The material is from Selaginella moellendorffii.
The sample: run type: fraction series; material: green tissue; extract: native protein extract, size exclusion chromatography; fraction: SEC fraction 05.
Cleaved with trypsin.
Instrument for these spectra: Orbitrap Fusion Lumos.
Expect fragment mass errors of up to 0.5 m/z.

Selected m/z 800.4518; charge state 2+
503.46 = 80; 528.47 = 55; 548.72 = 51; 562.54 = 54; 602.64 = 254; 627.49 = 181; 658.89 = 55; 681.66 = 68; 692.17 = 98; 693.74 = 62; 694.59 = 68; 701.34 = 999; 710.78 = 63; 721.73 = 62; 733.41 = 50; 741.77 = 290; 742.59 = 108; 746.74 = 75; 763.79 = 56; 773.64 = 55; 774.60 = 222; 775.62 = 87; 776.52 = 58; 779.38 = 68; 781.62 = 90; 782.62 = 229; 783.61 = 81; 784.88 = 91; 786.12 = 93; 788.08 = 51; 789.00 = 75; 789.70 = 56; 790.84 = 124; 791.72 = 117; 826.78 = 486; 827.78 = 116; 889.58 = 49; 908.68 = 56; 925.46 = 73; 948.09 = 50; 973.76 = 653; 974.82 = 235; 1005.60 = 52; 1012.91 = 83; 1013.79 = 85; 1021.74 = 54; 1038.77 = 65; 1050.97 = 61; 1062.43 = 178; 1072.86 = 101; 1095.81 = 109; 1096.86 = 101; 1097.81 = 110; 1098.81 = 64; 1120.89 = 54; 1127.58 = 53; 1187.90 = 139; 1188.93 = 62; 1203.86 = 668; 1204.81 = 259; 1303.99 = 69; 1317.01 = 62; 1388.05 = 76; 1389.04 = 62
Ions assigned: 503.46 y4+, 826.78 y7+, 973.76 y8+, 1072.86 y9+, 1187.90 y10+, 1317.01 y11+, 1388.05 y12+, 694.59 y12++, 528.47 b5+, 627.49 b6+, 774.60 b7+, 1097.81 b10+, 775.62 b7+ isotope, 827.78 y7+ isotope, 974.82 y8+ isotope, 1098.81 b10+ isotope, 1188.93 y10+ isotope, 1389.04 y12+ isotope
Proposed sequence: LVAEDVFPLIQVEK
Probability: 99%
Other contenders: -
Modified residues: none
Theoretical neutral mass: 1598.8920 Da
Precursor mass error: -1.8 ppm
Share of listed intensity explained: 34%
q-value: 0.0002
Protein: W2 domain-containing protein (SELMODRAFT_59888, D8RZ57)
Location: 13-26
Taxon: Selaginella moellendorffii
Neutral mass: 1598.889 Da